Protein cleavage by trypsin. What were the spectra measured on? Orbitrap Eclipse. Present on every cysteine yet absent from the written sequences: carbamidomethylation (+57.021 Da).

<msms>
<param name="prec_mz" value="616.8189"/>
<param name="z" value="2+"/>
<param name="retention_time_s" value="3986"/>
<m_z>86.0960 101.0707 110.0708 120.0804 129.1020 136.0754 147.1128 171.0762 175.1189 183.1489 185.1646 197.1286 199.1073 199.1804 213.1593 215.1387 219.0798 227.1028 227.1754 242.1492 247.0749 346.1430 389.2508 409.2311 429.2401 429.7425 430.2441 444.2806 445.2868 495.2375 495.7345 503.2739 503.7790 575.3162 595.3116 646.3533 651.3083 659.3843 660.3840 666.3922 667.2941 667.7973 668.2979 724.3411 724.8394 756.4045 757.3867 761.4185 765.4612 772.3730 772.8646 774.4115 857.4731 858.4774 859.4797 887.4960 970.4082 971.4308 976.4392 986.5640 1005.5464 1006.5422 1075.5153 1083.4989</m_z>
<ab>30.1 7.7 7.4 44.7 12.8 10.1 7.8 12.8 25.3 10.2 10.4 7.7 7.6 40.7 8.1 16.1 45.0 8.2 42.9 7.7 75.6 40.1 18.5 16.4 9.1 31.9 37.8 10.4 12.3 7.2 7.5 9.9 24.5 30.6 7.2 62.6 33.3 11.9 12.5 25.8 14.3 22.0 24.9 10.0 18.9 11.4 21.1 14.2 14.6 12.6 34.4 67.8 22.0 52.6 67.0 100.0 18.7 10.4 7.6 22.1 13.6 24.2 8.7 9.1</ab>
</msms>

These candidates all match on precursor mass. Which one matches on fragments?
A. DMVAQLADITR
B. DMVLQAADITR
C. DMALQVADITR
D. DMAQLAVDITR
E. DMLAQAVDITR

B - DMVLQAADITR.

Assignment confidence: very high
Identified fragments: imm L/I 86.10; imm Q 101.07; y1 175.12; a2 219.08; b2 247.07; b3 346.14; y3 389.25; y5 575.32; y6 646.35; y7-H2O 756.40; y7-NH3 757.39; y7 774.41; y8 887.50; y9 986.56
Likely also present: ELASFPEVDEHWPHR, 3+, precursor 616.96. Ions: y3 409.23; y4 595.31; y7 976.44; y8 1075.52